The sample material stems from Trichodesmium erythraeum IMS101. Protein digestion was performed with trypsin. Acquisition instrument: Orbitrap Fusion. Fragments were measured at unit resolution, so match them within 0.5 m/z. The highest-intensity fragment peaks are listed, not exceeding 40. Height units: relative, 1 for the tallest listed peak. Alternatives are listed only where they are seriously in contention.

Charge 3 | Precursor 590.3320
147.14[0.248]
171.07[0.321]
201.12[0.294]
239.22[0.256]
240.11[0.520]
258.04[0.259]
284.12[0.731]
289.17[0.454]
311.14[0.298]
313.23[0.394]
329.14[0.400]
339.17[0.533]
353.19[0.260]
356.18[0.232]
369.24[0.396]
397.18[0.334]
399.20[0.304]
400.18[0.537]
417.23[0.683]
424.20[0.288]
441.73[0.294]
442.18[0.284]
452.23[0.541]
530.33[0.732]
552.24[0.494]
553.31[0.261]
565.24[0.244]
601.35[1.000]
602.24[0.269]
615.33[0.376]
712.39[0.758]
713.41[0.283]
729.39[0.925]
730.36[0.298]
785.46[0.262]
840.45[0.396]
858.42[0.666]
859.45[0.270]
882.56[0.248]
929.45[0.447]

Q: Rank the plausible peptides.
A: IGLISVEQAEQAIQAAK
Estimated probability: 99%

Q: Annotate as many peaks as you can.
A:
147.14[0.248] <y1>
171.07[0.321] <b2>
201.12[0.294] <y2-NH3>
239.22[0.256] <?>
240.11[0.520] <?>
258.04[0.259] <?>
284.12[0.731] <b3>
289.17[0.454] <y3>
311.14[0.298] <?>
313.23[0.394] <?>
329.14[0.400] <?>
339.17[0.533] <?>
353.19[0.260] <?>
356.18[0.232] <?>
369.24[0.396] <?>
397.18[0.334] <b4>
399.20[0.304] <y4-H2O>
400.18[0.537] <?>
417.23[0.683] <y4>
424.20[0.288] <?>
441.73[0.294] <?>
442.18[0.284] <?>
452.23[0.541] <?>
530.33[0.732] <y5>
552.24[0.494] <?>
553.31[0.261] <?>
565.24[0.244] <b6-H2O>
601.35[1.000] <y6>
602.24[0.269] <y6 13C>
615.33[0.376] <?>
712.39[0.758] <b7>
713.41[0.283] <b7 13C>
729.39[0.925] <y7>
730.36[0.298] <y7 13C>
785.46[0.262] <?>
840.45[0.396] <b8>
858.42[0.666] <y8>
859.45[0.270] <y8 13C>
882.56[0.248] <?>
929.45[0.447] <y9>

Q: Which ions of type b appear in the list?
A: b2, b3, b4, b7 and b8.

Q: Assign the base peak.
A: What appears at m/z 601.35 is y6, namely the last 6 residues (AIQAAK), charge 1+.

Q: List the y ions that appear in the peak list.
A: y1, y3, y4, y5, y6, y7, y8 and y9.